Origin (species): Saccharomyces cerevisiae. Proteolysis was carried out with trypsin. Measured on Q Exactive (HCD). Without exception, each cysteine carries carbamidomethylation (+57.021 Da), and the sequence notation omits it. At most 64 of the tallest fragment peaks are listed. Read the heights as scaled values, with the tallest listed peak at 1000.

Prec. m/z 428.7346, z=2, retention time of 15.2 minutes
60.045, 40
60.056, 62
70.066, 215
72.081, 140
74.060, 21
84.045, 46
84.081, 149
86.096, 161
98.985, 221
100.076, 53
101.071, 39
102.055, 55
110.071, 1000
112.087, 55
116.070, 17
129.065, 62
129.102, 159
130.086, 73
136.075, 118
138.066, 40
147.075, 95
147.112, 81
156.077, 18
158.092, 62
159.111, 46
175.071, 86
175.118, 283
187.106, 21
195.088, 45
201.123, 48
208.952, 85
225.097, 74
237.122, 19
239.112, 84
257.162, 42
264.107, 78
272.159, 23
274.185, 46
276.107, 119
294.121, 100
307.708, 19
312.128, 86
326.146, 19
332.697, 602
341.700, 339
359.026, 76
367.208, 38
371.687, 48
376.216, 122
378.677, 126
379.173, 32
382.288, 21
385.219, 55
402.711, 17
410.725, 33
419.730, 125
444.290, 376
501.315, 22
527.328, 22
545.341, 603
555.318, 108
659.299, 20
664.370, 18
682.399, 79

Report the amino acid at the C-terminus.
Arginine, written R.

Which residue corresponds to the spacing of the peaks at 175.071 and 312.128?
A gap of 137.057 fits histidine (H), residue mass 137.059.

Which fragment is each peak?
y1 +R 175.118; y2 +V 274.185; y4 +GL 444.290; y5 +T 545.341; y6 +H 682.399; y6++ 341.700; y7++ +S 385.219; b2 +SS 175.071; b3 +H 312.128; y1-NH3 158.092; y2-NH3 257.162; y5-H2O 527.328; y6-H2O++ 332.697; y7-H2O++ 376.216; b3-H2O 294.121; a1 60.045; a2 147.075; parent-H2O++ 419.730; internal SH 225.097; internal HT 239.112; internal TGL 272.159; internal SHT 326.146; immonium V 72.081; immonium T 74.060; immonium L/I 86.096; immonium H 110.071; immonium R-NH3 112.087

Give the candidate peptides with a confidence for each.
SSHTGLVR [very high, 99%]

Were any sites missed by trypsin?
No missed cleavages.